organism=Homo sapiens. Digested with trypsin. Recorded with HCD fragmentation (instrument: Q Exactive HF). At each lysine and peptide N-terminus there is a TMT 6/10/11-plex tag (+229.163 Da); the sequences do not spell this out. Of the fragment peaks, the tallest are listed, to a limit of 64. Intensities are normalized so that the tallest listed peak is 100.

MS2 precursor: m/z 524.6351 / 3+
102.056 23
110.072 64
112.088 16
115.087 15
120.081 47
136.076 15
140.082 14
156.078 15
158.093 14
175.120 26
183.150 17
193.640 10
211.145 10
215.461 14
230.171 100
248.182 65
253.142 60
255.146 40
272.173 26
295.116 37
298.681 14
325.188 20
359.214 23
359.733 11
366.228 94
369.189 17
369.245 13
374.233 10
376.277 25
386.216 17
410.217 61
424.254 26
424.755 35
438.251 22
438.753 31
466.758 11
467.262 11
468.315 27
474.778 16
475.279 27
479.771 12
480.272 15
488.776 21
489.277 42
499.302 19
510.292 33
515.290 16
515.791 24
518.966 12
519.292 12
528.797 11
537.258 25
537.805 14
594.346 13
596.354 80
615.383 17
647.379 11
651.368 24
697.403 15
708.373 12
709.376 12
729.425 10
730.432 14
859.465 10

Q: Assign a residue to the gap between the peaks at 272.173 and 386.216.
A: The observed gap, 114.043, agrees with the residue mass of asparagine (N), 114.043.

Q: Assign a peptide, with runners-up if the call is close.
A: RVFNETPINPR
P(correct): 0.99

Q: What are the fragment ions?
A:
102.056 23 imm E
110.072 64 none
112.088 16 imm R-NH3
115.087 15 none
120.081 47 imm F
136.076 15 none
140.082 14 none
156.078 15 none
158.093 14 y1-NH3
175.120 26 y1
183.150 17 none
193.640 10 b1++
211.145 10 none
215.461 14 none
230.171 100 tag ion
248.182 65 none
253.142 60 none
255.146 40 y2-NH3
272.173 26 y2
295.116 37 none
298.681 14 y5++
325.188 20 int. PIN
359.214 23 none
359.733 11 none
366.228 94 none
369.189 17 y3-NH3
369.245 13 none
374.233 10 none
376.277 25 none
386.216 17 y3
410.217 61 none
424.254 26 none
424.755 35 none
438.251 22 b5++
438.753 31 none
466.758 11 none
467.262 11 none
468.315 27 b2-NH3
474.778 16 none
475.279 27 none
479.771 12 b6-H2O++
480.272 15 none
488.776 21 b6++
489.277 42 none
499.302 19 y4
510.292 33 none
515.290 16 none
515.791 24 none
518.966 12 none
519.292 12 none
528.797 11 none
537.258 25 none
537.805 14 none
594.346 13 none
596.354 80 y5
615.383 17 b3-NH3
647.379 11 none
651.368 24 none
697.403 15 y6
708.373 12 none
709.376 12 none
729.425 10 b4-NH3
730.432 14 none
859.465 10 none